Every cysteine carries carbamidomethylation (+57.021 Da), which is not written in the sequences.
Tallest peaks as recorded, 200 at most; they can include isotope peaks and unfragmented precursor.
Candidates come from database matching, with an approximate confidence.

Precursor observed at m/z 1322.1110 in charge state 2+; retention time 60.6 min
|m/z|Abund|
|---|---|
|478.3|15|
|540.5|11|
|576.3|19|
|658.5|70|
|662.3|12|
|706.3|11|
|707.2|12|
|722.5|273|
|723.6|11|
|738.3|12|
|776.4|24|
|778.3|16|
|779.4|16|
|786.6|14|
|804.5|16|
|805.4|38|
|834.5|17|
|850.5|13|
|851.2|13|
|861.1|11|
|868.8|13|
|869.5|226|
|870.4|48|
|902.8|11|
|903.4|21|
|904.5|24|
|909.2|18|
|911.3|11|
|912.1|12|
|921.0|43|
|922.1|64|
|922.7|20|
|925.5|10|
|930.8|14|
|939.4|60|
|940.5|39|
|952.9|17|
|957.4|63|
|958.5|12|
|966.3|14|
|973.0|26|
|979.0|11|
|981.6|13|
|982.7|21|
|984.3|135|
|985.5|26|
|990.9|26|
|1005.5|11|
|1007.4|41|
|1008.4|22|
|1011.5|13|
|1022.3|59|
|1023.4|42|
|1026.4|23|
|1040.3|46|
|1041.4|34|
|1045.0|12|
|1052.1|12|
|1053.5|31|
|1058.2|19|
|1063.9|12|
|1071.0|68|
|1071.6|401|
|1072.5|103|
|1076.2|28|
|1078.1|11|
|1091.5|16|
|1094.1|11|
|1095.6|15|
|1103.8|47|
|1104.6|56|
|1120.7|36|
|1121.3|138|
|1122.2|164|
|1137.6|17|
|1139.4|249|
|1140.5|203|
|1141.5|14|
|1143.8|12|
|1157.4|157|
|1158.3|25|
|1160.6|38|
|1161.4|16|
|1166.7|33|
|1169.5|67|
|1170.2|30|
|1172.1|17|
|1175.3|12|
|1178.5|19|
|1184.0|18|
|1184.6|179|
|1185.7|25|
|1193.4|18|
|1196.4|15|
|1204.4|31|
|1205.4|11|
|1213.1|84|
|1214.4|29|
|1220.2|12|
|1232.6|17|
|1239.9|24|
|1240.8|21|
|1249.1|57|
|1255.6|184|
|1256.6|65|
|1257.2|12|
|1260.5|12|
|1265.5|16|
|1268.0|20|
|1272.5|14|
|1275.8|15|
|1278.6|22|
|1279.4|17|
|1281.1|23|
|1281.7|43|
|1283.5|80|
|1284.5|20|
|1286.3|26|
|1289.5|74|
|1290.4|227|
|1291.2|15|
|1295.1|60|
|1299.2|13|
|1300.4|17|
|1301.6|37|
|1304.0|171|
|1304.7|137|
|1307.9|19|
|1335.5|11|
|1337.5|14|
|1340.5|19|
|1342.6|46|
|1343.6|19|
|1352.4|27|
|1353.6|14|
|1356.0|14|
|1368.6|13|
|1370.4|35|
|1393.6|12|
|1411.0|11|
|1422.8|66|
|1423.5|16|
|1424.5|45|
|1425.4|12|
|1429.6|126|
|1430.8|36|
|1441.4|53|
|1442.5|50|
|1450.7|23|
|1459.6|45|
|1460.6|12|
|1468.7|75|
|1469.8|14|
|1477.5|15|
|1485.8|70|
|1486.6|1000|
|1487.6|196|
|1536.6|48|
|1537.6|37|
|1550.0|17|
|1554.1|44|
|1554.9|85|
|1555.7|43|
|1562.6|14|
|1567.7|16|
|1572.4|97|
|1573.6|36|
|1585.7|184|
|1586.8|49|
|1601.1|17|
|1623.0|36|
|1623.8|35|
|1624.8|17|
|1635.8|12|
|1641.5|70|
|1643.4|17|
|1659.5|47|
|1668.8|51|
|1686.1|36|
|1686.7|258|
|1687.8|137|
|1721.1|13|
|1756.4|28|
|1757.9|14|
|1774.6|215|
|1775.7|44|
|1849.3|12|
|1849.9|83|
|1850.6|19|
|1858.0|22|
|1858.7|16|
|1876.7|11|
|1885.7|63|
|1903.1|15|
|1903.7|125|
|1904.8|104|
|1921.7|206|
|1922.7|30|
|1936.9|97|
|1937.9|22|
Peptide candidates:
  MSSWTNSYTVGSSALSDFPM[Oxidation]AIFK (almost certain)
Mods: oxidation on M20 | Elemental formula: C118H175N27O38S2 | Monoisotopic mass: 2642.2033 Da | Precursor mass error: +1.6 ppm | Share of listed intensity explained: 55% | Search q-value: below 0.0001 | Neutral mass: 2642.207 Da
Matched peaks:
ion	m/z
y6	722.5
y6 isotope	723.6
y7	869.5
y7 isotope	870.4
b8-H2O	939.4
b8-H2O isotope	940.5
b8	957.4
b8 isotope	958.5
y8	984.3
y8 isotope	985.5
b9-H2O	1040.3
y9-H2O	1053.5
y9	1071.6
y9 isotope	1072.5
b10-H2O	1139.4
b10	1157.4
b10 isotope	1158.3
y10	1184.6
y10 isotope	1185.7
y22++	1213.1
b11	1214.4
y11	1255.6
b12-H2O	1283.5
b12	1301.6
y12	1342.6
y12 isotope	1343.6
y13	1429.6
y13 isotope	1430.8
b14	1459.6
b14 isotope	1460.6
y14-H2O	1468.7
y14-H2O isotope	1469.8
y14	1486.6
y14 isotope	1487.6
b15	1572.4
b15 isotope	1573.6
y15	1585.7
y15 isotope	1586.8
b16	1659.5
y16-H2O	1668.8
y16	1686.7
y16 isotope	1687.8
b17	1774.6
b17 isotope	1775.7
y17	1849.9
b18-H2O	1903.7
b18	1921.7
b18 isotope	1922.7
y18	1936.9
y18 isotope	1937.9

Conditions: The sample was taken from Verticillium longisporum. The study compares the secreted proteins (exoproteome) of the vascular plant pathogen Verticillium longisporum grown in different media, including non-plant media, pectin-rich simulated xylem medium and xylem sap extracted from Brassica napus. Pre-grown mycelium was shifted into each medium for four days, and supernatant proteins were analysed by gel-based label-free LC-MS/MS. Conditions of this sample: strain: Vl43; material: culture supernatant (exoproteome); medium: simulated xylem medium; time: 4 days in test medium after 4 days pre-culture. Enzymatic digestion was performed using trypsin. Instrument: LTQ Orbitrap Velos; fragmentation: CID. Fragment m/z values are accurate only to about 0.5.